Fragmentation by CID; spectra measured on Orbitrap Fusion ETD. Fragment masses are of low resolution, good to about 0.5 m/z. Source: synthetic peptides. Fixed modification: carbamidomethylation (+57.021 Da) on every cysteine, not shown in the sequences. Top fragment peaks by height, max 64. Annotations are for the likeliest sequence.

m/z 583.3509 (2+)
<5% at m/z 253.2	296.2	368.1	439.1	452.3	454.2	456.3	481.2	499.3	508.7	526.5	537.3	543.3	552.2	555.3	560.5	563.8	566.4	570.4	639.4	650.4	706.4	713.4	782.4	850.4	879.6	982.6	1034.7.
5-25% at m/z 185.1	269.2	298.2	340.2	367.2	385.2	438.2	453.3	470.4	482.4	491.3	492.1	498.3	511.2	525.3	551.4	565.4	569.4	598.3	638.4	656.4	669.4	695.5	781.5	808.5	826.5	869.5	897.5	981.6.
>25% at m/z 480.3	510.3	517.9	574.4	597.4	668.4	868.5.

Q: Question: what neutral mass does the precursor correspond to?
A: 1164.687 Da. Working: subtract the proton mass 1.00728 from the m/z, then multiply by 2.

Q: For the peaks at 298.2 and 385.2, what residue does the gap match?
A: The peaks are 87.0 apart, matching serine (S) with residue mass 87.0.

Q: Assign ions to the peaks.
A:
269.2  y2 +HL
340.2  y3 +A
453.3  y4 +L
510.3  y5 +G
597.4  y6 +S
668.4  y7 +A
781.5  y8 +I
868.5  y9 +S
981.6  y10 +L
491.3  y10(2+)
185.1  b2 +LA
298.2  b3 +L
385.2  b4 +S
498.3  b5 +I
569.4  b6 +A
656.4  b7 +S
713.4  b8 +G
826.5  b9 +L
897.5  b10 +A
650.4  y7-18
850.4  y9-18
367.2  b4-18
480.3  b5-18
551.4  b6-18
638.4  b7-18
695.5  b8-18
808.5  b9-18
879.6  b10-18
470.4  a5
517.9  b11(2+) or y11-18(2+)
574.4  precursor-18(2+)
368.1  b4-18 13C
454.2  y4 13C
481.2  b5-18 13C
499.3  b5 13C
511.2  y5 13C
552.2  b6-18 13C
570.4  b6 13C
598.3  y6 13C
639.4  b7-18 13C
669.4  y7 13C
782.4  y8 13C
982.6  y10 13C

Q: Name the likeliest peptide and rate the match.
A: LALSIASGLAHL
How sure: confident, 99%
Runners-up: nothing close

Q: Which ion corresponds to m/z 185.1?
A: It is b2 at m/z 185.1: the first 2 residues (LA), charge 1+.